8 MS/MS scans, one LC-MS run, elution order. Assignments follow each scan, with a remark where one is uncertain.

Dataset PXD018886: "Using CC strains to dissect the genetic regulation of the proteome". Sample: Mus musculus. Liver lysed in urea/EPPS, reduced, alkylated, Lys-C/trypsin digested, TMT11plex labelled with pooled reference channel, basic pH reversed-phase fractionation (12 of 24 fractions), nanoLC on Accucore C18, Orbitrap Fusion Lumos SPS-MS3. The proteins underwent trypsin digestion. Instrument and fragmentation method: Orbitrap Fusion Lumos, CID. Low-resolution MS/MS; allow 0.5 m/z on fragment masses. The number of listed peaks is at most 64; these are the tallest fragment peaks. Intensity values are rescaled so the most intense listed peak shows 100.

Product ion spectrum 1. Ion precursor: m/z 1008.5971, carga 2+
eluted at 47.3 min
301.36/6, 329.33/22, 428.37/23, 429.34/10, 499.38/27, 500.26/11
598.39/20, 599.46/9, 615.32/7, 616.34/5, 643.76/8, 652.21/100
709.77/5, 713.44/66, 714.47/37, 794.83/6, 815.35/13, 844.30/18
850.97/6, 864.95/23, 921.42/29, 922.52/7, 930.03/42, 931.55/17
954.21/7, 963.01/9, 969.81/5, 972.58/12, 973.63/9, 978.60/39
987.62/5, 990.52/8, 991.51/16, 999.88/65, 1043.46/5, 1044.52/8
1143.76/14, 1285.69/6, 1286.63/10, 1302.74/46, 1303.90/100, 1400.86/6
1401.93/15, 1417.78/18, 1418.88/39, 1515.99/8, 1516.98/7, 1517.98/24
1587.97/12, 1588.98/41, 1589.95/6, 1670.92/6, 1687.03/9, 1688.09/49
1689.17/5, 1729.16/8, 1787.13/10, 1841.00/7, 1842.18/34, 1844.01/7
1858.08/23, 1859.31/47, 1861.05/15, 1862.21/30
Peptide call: [TMT6plex]-VVAVDC[Carbamidomethyl]GIK[TMT6plex]N[Deamidated]NVIR, about even, 45%; or [TMT6plex]-VVAVDC[Carbamidomethyl]GIK[TMT6plex]NN[Deamidated]VIR, about even, 40%
Fragment matches for the first candidate: 301.36 a1, 329.33 b1, 428.37 b2, 499.38 b3, 500.26 b3 iso1, 598.39 b4 or y5-H2O, 713.44 b5, 714.47 b5 iso1, 999.88 precursor-H2O(2+), 1043.46 b8, 1143.76 y8, 1285.69 y9-H2O, 1303.90 y9, 1401.93 y10-NH3, 1418.88 y10, 1515.99 b10, 1516.98 b10 iso1, 1517.98 y11, 1588.98 y12, 1589.95 y12 iso1, 1670.92 y13-NH3, 1688.09 y13, 1689.17 y13 iso1, 1729.16 b12, 1842.18 b13

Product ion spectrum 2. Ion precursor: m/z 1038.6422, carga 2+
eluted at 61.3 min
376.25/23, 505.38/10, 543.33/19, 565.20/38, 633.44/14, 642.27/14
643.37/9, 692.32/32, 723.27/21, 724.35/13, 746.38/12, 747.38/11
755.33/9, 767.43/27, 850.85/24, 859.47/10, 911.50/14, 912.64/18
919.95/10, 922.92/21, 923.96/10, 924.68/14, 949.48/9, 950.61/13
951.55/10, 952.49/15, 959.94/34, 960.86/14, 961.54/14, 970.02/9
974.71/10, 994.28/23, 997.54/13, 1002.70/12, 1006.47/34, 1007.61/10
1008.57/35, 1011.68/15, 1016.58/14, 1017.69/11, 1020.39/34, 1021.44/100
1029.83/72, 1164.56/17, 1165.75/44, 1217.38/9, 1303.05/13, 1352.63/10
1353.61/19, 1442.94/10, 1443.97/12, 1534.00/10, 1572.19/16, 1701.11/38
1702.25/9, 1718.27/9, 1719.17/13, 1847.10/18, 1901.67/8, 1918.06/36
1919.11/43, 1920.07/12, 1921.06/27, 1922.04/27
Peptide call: [TMT6plex]-ALEVIRPAHILQEK[TMT6plex] at M+1, highly likely, 95%
Fragment matches: 376.25 y1, 505.38 y2, 543.33 b3, 633.44 y3, 642.27 b4, 746.38 y4, 755.33 b5, 859.47 y5, 911.50 b6, 1008.57 b7, 1164.56 y8, 1442.94 b11

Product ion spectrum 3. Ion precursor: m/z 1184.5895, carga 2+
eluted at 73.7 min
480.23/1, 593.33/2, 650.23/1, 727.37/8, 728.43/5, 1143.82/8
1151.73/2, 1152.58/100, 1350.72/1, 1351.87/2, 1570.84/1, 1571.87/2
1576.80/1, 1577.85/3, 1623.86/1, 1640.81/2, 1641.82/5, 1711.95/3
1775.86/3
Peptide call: [TMT6plex]-SYIGM[Oxidation]GYYNC[Carbamidomethyl]SVPQTILR at M+1, highly likely, 90%
Fragment matches: 480.23 b2, 593.33 b3, 727.37 y6, 1152.58 a8, 1640.81 b12

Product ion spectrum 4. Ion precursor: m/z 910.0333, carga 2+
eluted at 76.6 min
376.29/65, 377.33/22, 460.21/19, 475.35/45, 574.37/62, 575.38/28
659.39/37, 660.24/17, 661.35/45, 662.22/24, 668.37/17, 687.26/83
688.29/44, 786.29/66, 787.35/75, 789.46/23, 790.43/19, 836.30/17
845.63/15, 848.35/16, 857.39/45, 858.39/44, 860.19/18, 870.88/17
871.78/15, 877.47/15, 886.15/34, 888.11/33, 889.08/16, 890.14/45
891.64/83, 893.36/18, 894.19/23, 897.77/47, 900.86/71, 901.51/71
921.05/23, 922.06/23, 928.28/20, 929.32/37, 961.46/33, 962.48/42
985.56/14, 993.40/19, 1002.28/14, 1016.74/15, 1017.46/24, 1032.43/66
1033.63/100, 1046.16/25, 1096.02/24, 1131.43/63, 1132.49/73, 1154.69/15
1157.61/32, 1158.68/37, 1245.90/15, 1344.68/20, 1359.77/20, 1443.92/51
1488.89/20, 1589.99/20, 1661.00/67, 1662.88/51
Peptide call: [TMT6plex]-TENIVAATQ[Deamidated]WVK[TMT6plex], more likely than not, 80%; or [TMT6plex]-TEN[Deamidated]IVAATQWVK[TMT6plex], less likely, 5%
Fragment matches for the first candidate: 376.29 y1, 377.33 y1 iso1, 460.21 b2, 475.35 y2, 574.37 b3, 575.38 b3 iso1, 659.39 a4, 661.35 y3, 662.22 y3 iso1, 687.26 b4, 688.29 b4 iso1, 786.29 b5, 857.39 b6, 891.64 y5, 900.86 precursor-H2O(2+), 928.28 b7, 962.48 y6, 1033.63 y7, 1132.49 y8, 1158.68 b9, 1245.90 y9, 1344.68 b10, 1359.77 y10, 1443.92 b11, 1488.89 y11

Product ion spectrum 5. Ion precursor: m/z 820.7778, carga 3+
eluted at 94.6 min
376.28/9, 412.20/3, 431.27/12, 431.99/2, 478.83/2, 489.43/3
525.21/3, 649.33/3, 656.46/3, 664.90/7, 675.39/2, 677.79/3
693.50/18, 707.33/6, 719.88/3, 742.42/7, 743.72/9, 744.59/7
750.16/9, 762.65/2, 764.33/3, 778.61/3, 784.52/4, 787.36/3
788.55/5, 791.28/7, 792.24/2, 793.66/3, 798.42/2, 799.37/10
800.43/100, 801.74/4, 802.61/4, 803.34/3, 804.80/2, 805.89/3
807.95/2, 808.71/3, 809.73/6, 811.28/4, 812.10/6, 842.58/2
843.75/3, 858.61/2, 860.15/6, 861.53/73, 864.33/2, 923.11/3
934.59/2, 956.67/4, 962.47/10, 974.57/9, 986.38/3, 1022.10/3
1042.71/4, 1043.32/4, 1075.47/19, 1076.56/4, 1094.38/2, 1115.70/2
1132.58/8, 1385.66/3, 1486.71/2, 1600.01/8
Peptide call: [TMT6plex]-ANVK[Succinyl]GYLGPEQLPDC[Carbamidomethyl]LK[TMT6plex], highly likely, 90%
Fragment matches: 376.28 y1, 431.27 y5(2+), 489.43 y2, 649.33 y3, 664.90 y9(2+), 693.50 y10(2+), 742.42 b4, 743.72 b11(2+), 750.16 y11(2+), 764.33 y4, 799.37 b5, 800.43 b12(2+), 860.15 y13(2+), 861.53 y5, 962.47 b6, 974.57 y6, 986.38 b15(2+), 1075.47 b7, 1076.56 b7 iso1, 1132.58 b8, 1385.66 y10, 1486.71 b11

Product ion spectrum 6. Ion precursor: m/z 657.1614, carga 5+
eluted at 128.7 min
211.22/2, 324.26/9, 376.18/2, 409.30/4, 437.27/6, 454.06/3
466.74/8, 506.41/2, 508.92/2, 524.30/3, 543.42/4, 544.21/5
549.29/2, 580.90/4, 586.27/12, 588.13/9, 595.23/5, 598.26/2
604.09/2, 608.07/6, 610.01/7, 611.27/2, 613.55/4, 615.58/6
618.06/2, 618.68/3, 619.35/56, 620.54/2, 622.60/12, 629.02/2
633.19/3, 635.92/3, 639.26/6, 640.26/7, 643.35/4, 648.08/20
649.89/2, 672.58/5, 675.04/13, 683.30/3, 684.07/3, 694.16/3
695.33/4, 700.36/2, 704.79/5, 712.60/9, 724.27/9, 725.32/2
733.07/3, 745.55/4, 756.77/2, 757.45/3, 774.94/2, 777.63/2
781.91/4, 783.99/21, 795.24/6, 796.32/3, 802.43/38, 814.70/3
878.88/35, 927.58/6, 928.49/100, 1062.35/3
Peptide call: [TMT6plex]-RVVVLYGYDAVK[TMT6plex]EALVDHAEEFSGR at M+1, almost certain, 99%
Fragment matches: 466.74 y8(2+), 595.23 y5, 648.08 b9(2+), 675.04 b14(3+), 712.60 b15(3+), 724.27 y6, 725.32 y6 iso1, 783.99 b17(3+), 795.24 y7, 796.32 y7 iso1

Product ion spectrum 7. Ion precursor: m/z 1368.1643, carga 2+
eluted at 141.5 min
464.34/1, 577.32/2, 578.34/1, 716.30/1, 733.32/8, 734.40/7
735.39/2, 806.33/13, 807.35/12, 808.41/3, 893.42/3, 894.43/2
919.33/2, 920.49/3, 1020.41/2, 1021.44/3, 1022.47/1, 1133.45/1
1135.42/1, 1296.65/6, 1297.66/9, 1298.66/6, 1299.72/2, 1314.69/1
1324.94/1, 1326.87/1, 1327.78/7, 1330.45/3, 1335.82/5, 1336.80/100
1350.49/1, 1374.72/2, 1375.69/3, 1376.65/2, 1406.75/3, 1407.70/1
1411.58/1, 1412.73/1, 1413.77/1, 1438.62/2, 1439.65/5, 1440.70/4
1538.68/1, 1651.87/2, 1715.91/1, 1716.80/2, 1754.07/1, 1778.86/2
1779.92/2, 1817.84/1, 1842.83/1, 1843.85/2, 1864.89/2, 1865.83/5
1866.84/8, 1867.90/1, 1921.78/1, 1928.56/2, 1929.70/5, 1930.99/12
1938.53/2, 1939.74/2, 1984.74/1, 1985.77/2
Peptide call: [TMT6plex]-SFLGGDSPSM[Oxidation]VDYLTWPWFQR at M+1, highly likely, 90%
Fragment matches: 733.32 y5, 806.33 b6, 893.42 b7, 894.43 b7 iso1, 919.33 y6, 1296.65 y9

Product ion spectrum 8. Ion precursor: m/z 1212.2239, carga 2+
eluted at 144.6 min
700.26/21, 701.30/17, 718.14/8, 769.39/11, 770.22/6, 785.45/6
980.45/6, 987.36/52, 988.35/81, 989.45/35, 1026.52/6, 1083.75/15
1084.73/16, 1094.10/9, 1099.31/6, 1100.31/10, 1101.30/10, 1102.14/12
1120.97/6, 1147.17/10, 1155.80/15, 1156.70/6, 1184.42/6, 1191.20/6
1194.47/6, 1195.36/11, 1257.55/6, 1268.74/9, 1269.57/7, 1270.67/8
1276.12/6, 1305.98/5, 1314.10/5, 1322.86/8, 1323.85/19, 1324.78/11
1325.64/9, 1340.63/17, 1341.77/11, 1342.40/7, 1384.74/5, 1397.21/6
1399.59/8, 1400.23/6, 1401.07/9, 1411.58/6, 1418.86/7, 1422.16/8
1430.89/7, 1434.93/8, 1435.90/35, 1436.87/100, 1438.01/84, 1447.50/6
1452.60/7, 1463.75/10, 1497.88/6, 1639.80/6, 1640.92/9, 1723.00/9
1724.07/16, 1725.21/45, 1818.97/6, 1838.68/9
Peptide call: no peptide assigned